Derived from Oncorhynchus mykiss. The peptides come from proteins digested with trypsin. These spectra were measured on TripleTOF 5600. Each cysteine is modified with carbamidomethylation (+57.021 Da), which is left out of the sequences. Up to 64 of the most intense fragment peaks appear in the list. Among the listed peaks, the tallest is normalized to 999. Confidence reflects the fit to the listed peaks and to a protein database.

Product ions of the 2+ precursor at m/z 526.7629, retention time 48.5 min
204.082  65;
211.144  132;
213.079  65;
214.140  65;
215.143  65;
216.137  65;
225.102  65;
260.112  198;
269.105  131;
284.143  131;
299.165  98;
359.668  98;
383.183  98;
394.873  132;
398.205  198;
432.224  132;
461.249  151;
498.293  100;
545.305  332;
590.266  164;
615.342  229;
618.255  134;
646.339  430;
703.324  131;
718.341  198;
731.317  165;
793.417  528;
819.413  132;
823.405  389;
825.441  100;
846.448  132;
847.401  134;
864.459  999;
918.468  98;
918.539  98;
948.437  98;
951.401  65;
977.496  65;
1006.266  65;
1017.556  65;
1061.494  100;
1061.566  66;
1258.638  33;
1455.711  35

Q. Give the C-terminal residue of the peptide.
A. Residue: arginine (R).

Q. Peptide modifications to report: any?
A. No modification to report.

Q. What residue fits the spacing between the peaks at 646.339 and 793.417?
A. It works out to 147.078, which fits phenylalanine (F) (residue mass 147.068).

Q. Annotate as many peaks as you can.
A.
y7: 864.459
y6: 793.417
y5: 646.339
y4: 545.305
y3: 432.224
y7-H2O: 846.448
y8-H2O: 977.496

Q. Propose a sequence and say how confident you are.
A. GMAFTLQER
Confidence in the match: high

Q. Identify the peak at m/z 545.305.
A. At m/z 545.305 the ion is y4, which denotes the last 4 residues (LQER), charge 1+.

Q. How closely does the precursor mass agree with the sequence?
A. The error is -0.8 ppm relative to the theoretical m/z of 526.7633.

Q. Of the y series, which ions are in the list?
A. y3, y4, y5, y6 and y7.

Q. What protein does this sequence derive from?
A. Malic enzyme (LOC110520569, A0A8C7R3Y6), residues 88 to 96 (shared; other genes: 1).